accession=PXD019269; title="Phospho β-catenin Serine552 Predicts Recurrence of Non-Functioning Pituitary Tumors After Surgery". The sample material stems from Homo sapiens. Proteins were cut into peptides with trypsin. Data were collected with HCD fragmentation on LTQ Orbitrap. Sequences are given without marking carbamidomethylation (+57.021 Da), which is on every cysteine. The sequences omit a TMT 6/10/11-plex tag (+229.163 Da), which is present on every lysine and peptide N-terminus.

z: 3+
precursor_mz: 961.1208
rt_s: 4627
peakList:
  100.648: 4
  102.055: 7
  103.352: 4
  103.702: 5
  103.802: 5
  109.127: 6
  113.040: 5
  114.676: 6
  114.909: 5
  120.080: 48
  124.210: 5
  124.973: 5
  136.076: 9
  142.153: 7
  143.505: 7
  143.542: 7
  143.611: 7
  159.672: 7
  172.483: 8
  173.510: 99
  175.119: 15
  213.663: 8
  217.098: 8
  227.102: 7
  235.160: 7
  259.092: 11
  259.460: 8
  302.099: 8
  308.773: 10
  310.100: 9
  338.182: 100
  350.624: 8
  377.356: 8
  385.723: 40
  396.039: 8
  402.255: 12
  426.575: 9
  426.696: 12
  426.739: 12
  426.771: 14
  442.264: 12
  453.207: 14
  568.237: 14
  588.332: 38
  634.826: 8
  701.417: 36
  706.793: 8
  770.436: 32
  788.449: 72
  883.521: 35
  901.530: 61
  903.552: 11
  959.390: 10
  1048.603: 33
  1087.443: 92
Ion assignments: y1 = 175.119 | y2 = 338.182 | y3 = 453.207 | y4 = 568.237 | y7 = 959.390 | y9 = 1087.443 | b2 = 402.255 | b3 = 588.332 | b4 = 701.417 | b5 = 788.449 | b6 = 901.530 | b7 = 1048.603 | b5-H2O = 770.436 | b6-H2O = 883.521 | int(EE) = 259.092 | imm. E = 102.055 | imm. F = 120.080 | imm. Y = 136.076
Sequence: ATWLSLFSSEESNLGANNYDDYR (near certain)
Monoisotopic mass: 2880.3405 Da | Explained intensity: 61% | Backbone bonds with an ion: 12 of 22 | Source protein: Vitronectin (VTN, P04004) | Location: 399-421 | Measured neutral mass: 2880.341 Da | Residues whose order the peaks leave open: A1-T2, S8-L14, G15-A16, N17-Y19